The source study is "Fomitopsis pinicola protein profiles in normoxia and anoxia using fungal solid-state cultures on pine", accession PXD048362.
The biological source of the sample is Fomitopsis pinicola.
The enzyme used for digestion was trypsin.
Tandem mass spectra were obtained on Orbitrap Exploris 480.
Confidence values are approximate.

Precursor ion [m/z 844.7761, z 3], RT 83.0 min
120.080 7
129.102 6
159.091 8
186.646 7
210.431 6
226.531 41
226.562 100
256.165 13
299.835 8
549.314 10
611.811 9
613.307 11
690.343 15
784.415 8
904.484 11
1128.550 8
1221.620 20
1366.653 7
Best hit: AAIIGLQGGVWASSPGYTLSAQEQK
Confidence: 60%
Neutral mass: 2531.306 Da
Assignments: y6 = 690.343, y8 = 904.484, y11 = 1221.620, b3 = 256.165, y1-H2O = 129.102, imm(W) = 159.091